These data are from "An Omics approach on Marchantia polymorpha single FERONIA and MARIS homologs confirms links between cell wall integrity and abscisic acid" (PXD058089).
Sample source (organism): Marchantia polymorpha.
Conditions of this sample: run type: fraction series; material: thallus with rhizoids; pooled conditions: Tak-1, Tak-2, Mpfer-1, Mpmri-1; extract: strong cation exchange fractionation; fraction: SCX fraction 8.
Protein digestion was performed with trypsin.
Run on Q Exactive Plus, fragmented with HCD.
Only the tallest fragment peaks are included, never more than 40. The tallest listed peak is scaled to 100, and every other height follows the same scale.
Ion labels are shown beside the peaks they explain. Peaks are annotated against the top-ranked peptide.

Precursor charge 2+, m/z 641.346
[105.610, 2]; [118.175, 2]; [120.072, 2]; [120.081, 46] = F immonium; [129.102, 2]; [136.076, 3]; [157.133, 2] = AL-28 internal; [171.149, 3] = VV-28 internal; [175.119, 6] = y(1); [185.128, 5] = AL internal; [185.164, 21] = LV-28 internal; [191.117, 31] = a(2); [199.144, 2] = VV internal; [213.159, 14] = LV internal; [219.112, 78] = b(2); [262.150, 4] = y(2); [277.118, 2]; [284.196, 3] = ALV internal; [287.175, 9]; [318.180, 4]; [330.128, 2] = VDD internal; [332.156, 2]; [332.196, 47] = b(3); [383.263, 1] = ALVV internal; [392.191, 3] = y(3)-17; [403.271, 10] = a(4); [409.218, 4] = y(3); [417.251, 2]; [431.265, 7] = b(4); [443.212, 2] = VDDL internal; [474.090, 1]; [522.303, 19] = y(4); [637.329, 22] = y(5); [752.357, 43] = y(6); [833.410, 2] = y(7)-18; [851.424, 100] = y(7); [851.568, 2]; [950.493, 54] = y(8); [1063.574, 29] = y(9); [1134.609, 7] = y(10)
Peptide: FALVVDDLFSR - 99%
Monoisotopic mass: 1280.6765 Da
Matched intensity: 95%
Bond coverage: 10 of 10
Precursor neutral mass: 1280.677 Da
Residues whose order the peaks leave open: none